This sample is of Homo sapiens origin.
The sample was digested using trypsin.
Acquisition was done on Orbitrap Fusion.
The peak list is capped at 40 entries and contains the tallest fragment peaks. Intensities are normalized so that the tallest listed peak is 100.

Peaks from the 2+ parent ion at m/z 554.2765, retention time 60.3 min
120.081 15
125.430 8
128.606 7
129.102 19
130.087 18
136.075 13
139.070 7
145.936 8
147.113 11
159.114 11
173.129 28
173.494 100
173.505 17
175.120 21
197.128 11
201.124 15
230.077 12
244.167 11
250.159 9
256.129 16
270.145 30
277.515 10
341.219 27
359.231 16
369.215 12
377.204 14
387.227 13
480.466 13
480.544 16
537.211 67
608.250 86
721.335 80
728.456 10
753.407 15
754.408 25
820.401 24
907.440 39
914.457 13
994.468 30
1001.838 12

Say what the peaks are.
{"175.120": "y(1) +R", "537.211": "y(5)", "608.250": "y(6) +A", "721.335": "y(7) +L", "820.401": "y(8) +V", "907.440": "y(9) +S", "994.468": "y(10) +S", "201.124": "b(2) +IS", "387.227": "b(4) +SV", "270.145": "b(3)-18", "369.215": "b(4)-18", "754.408": "b(9)-18", "173.129": "a(2)", "359.231": "a(4)", "341.219": "internal-VLAG"}

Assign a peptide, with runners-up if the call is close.
ISSVLAGGSC[Carboxymethyl]R
How sure: 99%

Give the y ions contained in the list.
y1, y5, y6, y7, y8, y9 and y10.

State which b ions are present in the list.
b2 and b4.

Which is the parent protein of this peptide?
Keratin, type I cytoskeletal 14 (KRT14, P02533), residues 31 to 41; it is shared, with other genes numbering 1.

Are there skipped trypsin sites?
Missed cleavages: none.